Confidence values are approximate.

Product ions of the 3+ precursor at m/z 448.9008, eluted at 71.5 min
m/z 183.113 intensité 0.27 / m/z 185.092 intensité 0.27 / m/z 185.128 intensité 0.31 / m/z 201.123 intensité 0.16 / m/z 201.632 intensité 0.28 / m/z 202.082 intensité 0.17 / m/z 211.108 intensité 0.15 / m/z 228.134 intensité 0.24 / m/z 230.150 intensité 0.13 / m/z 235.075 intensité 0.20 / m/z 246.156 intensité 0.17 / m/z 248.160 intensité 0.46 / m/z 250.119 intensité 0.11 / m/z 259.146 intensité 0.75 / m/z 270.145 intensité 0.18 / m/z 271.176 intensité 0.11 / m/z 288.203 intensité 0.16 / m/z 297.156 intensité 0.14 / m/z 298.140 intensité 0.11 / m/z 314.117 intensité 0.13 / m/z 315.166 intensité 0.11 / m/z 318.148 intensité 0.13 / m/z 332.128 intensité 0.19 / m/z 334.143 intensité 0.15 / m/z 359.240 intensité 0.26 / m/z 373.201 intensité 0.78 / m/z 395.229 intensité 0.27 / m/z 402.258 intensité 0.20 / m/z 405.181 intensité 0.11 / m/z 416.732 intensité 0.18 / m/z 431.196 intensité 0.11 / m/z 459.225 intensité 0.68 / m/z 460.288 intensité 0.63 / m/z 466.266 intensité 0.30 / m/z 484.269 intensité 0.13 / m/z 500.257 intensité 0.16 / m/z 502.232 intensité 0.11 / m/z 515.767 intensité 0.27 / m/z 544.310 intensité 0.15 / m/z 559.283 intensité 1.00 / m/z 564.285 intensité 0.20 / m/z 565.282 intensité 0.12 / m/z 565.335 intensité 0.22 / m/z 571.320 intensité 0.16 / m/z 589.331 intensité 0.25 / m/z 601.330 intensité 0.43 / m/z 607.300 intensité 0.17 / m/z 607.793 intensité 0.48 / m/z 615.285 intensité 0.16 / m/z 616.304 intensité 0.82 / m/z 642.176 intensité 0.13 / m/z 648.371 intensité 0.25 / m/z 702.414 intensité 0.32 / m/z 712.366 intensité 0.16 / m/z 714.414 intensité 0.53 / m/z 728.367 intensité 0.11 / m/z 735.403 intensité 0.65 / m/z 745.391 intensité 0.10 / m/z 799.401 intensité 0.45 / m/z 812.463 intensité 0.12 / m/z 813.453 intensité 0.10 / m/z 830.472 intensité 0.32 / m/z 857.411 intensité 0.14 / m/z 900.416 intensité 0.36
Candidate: INSLGDLDDRAR
How sure: confident
Chemical formula: C54H93N19O21 | Calculated mass: 1343.6793 Da | Precursor error: +0.9 ppm | Backbone bonds with an ion: 8 of 11 | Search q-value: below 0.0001 | Observed mass: 1343.681 Da | Stretches of unproven order: G5-D6, L7-D8, A11-R12
Peak annotations: int SL-H2O at 183.113; int SL at 201.123; y3++ at 201.632; int NS at 202.082; b2-NH3+ at 211.108; b2+ at 228.134; y2+ at 246.156; y4++ at 259.146; b3-H2O+ at 297.156; b3-NH3+ at 298.140; b3+ at 315.166; y6++ at 373.201; y3+ at 402.258; y8++ at 459.225; y4-NH3+ at 500.257; y9++ at 515.767; y10++ at 559.283; y11-H2O++ at 607.300; y11-NH3++ at 607.793; y5-NH3+ at 615.285; y11++ at 616.304; y6-NH3+ at 728.367; y6+ at 745.391; y8-NH3+ at 900.416

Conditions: Sample source (organism): Chlorobaculum tepidum TLS. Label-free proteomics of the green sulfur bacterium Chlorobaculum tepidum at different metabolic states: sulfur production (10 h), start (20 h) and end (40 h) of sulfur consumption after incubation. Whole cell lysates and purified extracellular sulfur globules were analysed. Recorded for this sample: material: whole cell lysate; time: 40 hours post incubation. Protease for the digest: trypsin. Fragment ions were generated by HCD.